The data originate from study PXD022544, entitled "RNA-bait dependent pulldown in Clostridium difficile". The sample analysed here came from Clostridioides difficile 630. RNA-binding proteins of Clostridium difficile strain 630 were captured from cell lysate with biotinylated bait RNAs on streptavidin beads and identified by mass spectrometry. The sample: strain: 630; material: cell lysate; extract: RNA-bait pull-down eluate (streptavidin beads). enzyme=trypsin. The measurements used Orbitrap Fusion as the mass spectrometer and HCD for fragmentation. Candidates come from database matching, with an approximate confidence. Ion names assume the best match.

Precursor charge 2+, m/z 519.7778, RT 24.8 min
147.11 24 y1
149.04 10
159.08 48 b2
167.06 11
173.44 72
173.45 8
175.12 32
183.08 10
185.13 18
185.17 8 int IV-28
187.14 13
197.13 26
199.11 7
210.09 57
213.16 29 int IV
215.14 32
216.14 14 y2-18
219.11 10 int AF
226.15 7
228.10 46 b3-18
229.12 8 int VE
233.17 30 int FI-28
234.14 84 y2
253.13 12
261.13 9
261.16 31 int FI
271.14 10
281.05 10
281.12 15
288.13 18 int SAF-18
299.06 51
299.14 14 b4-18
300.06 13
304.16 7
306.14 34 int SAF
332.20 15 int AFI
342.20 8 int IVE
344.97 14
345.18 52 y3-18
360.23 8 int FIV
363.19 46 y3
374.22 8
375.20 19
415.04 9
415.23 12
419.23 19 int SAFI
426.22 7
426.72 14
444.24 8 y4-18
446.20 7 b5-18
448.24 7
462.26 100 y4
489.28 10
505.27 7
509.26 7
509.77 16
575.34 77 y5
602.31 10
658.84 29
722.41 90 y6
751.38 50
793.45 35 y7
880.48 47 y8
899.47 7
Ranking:
* GTSAFIVESK | confident
Elemental formula: C46H75N11O16
Matched intensity: 58%
Backbone bonds with an ion: 8 of 9
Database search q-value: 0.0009
Protein: Acyl-CoA dehydrogenase, short-chain specific (acdB, Q188I5)
Location: 178-187
Taxon: Clostridioides difficile
Measured neutral mass: 1037.541 Da
Residues the ladder does not order: G1-T2